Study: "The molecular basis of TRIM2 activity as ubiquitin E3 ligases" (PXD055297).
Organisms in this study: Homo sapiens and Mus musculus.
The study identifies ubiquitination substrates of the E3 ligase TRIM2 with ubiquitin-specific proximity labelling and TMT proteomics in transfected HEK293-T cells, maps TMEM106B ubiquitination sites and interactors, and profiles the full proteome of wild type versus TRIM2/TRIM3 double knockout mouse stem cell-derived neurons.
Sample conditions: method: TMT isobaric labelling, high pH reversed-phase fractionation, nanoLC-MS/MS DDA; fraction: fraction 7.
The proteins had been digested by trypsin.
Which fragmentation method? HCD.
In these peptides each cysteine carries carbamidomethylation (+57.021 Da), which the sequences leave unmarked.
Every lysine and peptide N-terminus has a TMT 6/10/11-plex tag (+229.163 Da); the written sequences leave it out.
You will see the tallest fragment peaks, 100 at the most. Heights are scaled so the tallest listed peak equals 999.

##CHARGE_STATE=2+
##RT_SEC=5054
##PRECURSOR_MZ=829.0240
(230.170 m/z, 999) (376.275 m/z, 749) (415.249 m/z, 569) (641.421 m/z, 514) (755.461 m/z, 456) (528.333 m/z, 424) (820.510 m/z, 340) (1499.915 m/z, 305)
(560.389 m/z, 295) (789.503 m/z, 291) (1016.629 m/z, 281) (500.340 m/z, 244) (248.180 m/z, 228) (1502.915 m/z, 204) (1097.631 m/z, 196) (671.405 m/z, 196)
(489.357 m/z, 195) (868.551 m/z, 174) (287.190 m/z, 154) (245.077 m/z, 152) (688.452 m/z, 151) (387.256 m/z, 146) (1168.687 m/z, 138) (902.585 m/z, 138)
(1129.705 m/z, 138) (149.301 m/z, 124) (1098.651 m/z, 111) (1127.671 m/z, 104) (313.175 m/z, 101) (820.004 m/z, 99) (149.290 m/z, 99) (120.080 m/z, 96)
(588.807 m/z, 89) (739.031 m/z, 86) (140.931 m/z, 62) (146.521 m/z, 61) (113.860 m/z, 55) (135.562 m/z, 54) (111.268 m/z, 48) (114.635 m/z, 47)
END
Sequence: GQILNLTQALK
Confidence in the match: 0.99
Modified residues: only the fixed ones; Chemical formula: C69[13C]8H135N17[15N]2O20; Backbone bonds with an ion: 10 of 10; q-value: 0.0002
Marked peaks:
ion	m/z
tag ion	230.170
y1	376.275
b2	415.249
b4	641.421
b5	755.461
b3	528.333
p-NH3++	820.510
y3	560.389
y5	789.503
y7	1016.629
a3	500.340
y2	489.357
b6	868.551
b1	287.190
y4	688.452
a2	387.256
b9	1168.687
y6	902.585
y8	1129.705
p-H2O++	820.004